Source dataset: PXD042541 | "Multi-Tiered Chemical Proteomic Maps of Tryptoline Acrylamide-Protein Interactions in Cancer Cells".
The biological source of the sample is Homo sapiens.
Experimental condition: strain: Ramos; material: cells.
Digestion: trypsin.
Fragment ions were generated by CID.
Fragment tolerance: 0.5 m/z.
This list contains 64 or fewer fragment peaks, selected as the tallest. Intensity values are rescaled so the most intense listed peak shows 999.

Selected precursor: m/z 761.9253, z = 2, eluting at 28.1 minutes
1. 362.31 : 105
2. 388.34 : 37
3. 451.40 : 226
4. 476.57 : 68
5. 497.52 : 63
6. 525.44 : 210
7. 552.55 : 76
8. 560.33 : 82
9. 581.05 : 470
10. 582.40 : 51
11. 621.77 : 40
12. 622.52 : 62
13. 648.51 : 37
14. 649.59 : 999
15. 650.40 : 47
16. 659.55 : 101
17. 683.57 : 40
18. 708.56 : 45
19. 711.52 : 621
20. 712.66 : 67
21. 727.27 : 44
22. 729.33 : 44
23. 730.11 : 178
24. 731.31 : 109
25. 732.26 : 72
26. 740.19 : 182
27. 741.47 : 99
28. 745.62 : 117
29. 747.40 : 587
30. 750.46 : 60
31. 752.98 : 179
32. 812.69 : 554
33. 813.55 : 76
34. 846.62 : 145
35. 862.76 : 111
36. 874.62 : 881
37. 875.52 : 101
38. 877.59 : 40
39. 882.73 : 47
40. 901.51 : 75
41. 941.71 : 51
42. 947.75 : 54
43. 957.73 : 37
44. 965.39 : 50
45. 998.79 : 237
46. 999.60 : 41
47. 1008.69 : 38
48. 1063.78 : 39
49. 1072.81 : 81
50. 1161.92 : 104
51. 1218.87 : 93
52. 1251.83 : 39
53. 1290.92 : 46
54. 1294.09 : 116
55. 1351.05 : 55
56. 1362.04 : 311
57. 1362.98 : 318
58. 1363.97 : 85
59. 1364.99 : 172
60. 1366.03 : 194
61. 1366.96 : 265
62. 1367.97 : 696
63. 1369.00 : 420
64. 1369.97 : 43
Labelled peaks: 362.31 b1 | 451.40 y1 | 497.52 a2 | 525.44 b2 | 552.55 y2 | 582.40 b3 | 649.59 y3 | 650.40 y3 isotope | 683.57 a4 | 711.52 b4 | 712.66 b4 isotope | 752.98 precursor-H2O++ | 812.69 y4 | 813.55 y4 isotope | 846.62 a5 | 874.62 b5 | 875.52 b5 isotope | 941.71 y5 | 998.79 y6 | 999.60 y6 isotope | 1072.81 b7 | 1161.92 y7
Peptide matches:
1. [+304.2071]-GYGEYPTK[+304.2071] (near certain)
PTMs: a TMTpro tag on the N-terminus and a TMTpro tag on K8
Calculated monoisotopic mass: 1521.8324 Da
Matched intensity: 46%
Backbone bonds with an ion: 7 of 7
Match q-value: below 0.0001
From protein: TBC1 domain family member 31 (TBC1D31, Q96DN5)
Protein positions: 421-428
Taxon: Homo sapiens
Observed mass: 1521.836 Da
Stretches of unproven order: none